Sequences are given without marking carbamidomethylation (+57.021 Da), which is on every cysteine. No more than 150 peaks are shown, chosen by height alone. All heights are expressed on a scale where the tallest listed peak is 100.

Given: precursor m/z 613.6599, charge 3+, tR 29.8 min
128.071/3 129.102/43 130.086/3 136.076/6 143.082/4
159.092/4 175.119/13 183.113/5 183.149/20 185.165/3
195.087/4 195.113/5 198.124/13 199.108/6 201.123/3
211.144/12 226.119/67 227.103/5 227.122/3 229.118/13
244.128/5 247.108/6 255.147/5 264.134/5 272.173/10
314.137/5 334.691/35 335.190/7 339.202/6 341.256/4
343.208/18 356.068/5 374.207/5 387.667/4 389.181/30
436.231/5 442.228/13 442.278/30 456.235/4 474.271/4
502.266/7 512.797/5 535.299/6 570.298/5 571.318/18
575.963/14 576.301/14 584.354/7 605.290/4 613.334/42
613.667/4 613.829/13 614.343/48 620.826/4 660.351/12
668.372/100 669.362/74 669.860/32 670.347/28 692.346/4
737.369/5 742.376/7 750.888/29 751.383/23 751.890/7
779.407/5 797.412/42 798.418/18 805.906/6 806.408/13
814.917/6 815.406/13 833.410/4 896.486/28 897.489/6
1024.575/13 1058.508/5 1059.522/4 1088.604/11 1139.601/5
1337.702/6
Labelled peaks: 175.119: y1, 272.173: y2, 343.208: y3, 442.278: y4, 571.318: y5, 668.372: y6, 334.691: y6++, 797.412: y7, 896.486: y8, 1024.575: y9, 512.797: y9++, 1139.601: y10, 570.298: y10++, 620.826: y11++, 1337.702: y12, 669.362: y12++, 750.888: y13++, 814.917: y14++, 575.963: y15+++, 211.144: b2, 339.202: b3, 502.266: b4, 815.406: b7, 255.147: y2-NH3, 779.407: y7-H2O, 660.351: y12-H2O++, 742.376: y13-NH3++, 805.906: y14-H2O++, 806.408: y14-NH3++, 183.149: a2, 474.271: a4, 198.124: int(PQ-CO), 199.108: int(PT), 201.123: int(VE-CO), 226.119: int(PQ), 227.103: int(EP), 229.118: int(VE), 244.128: int(DK), 314.137: int(PTD), 389.181: int(PQY), 442.228: int(PTDK), 136.076: imm Y, 227.122: int(PQ) iso1, 335.190: y6++ iso1, 576.301: y15+++ iso1, 669.860: y12++ iso1, 751.383: y13++ iso1, 751.890: y13++ iso2, 798.418: y7 iso1, 897.489: y8 iso1
Proposed peptide: LPQYPTDKVEPEVAPR
P(correct): 0.99
Mods: none | Elemental formula: C83H131N21O26 | Precursor mass error: +0.2 ppm | Matched intensity: 74% | Bonds covered: 15 of 15 | Protein match: Uncharacterized protein (CCNA_01154, A0A0H3C7F4) | Location: 8-23 | Organism: Caulobacter vibrioides | Precursor neutral mass: 1837.958 Da | Order not shown by the fragments: none

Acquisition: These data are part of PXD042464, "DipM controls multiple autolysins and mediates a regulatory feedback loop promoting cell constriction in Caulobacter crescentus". The origin of the sample is Caulobacter vibrioides. Sample details: strain: NA1000 derivative; material: cells; extract: anti-FLAG co-immunoprecipitation after formaldehyde crosslinking. enzyme=trypsin. Acquisition details: instrument Q Exactive Plus, fragmentation HCD.